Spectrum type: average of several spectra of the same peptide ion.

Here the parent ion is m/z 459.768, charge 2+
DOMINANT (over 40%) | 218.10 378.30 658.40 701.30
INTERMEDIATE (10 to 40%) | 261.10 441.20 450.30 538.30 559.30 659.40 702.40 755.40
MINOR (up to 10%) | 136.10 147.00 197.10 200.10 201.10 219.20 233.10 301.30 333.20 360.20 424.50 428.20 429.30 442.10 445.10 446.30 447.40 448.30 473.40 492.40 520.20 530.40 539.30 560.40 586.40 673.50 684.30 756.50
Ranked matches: {"YPVILDAK": 0.99}
Formula: C44H71N9O12
Monoisotopic mass: 917.5222 Da
Matched intensity: 83%
Bonds covered: 7 of 7
Protein match: Phenylalanine--tRNA ligase beta subunit (frs1, O42849)
Residues the ladder does not order: none
Peak identities:
b6 701.30
y2 218.10
y6 658.40
y7++ 378.30
b6 13C 702.40
y5 559.30
y7 755.40
b2 261.10
y6 13C 659.40
y4 446.30
a2 233.10
y2-H2O 200.10
b3 360.20
y5 13C 560.40
y7 13C 756.50
b4 473.40
y4-NH3 429.30
y4 13C 447.40
y3 333.20
b5 586.40
y1 147.00
y4-H2O 428.20

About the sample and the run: Source species: Schizosaccharomyces pombe. Fragmentation was carried out by CID. Fragments were measured at unit resolution, so match them within 0.5 m/z.